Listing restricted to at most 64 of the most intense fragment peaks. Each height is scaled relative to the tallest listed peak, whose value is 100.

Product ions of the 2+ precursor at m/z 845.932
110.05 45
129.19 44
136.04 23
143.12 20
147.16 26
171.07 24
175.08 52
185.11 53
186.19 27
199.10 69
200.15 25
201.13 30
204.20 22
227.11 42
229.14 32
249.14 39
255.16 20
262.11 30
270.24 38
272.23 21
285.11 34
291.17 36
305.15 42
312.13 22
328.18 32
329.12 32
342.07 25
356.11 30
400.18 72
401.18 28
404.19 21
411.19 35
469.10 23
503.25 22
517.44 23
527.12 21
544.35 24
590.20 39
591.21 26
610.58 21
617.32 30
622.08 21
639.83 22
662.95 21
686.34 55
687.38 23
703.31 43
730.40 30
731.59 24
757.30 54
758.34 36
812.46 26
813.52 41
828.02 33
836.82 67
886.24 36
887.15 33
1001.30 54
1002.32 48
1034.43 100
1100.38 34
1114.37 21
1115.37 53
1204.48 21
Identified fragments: y1 +K at 147.16, y2 +G at 204.20, y3 +T at 305.15, y4 +V at 404.19, y9 at 1034.43, y11 +GI at 1204.48, b2 +GL at 171.07, b3 +N at 285.11, b4 +A at 356.11, b6 +MG at 544.35, y1-H2O at 129.19, b6-NH3 at 527.12, a2 at 143.12, b5-H2O or y8++ at 469.10, parent-H2O++ at 836.82, immonium H at 110.05
Top candidate: GLNAMGIPHQMHVTGK
Estimated probability: 0.99
Also possible: none found
Modifications: none | Molecular formula: C72H119N23O20S2 | Theoretical neutral mass: 1689.8443 Da | Explained intensity: 26% | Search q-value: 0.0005 | Precursor neutral mass: 1689.849 Da

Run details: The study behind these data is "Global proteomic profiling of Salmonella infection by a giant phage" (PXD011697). The sample material stems from Salmonella phage SPN3US. Enzyme used for proteolysis: trypsin. Instrument: Orbitrap Fusion Lumos. MS2 resolution: low (0.5 m/z tolerance).